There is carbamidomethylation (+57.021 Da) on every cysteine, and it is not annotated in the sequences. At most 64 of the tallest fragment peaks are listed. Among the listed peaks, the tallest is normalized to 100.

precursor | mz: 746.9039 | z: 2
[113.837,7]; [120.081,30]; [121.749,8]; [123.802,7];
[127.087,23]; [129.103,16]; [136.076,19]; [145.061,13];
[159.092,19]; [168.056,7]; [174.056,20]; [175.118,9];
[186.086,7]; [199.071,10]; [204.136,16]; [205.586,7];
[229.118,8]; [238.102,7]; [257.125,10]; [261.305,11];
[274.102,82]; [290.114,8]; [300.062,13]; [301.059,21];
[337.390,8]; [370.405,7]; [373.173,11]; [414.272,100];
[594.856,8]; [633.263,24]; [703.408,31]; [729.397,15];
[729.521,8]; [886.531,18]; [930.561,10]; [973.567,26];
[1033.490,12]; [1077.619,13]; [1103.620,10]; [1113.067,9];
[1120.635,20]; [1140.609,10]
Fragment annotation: 120.081 Imm-F | 129.103 y_1-H2O | 145.061 b_2 | 204.136 y_2 | 229.118 int EV | 274.102 b_3 | 373.173 b_4 | 414.272 y_4 | 886.531 y_8 | 973.567 y_9 | 1103.620 y_10-NH3 | 1120.635 y_10
Matches:
1. SGEVFSSTLK(carb)PIGK (confidence 90%)
Mods: carbamylation on K10 | Bonds covered: 7 of 13 | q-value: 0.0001 | Protein match: Enoyl-[acyl-carrier-protein] reductase [NADH] (fabV, Q9HZP8) | Location: 149-162 | Precursor neutral mass: 1491.793 Da | Residues the ladder does not order: S1-G2, S7-K10, P11-I12, G13-K14

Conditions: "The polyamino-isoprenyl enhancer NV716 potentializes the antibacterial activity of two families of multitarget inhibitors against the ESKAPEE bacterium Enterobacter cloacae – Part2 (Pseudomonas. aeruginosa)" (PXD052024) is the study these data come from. Sample origin: Pseudomonas aeruginosa BWHPSA046. Conditions of this sample: strain: PAO1; material: total cell lysate; extract: streptavidin enrichment of desthiobiotin-clicked proteins. The proteins had been digested by trypsin. Note that the instrument was Q Exactive Plus. Note that fragments of known charge are reported as if singly charged.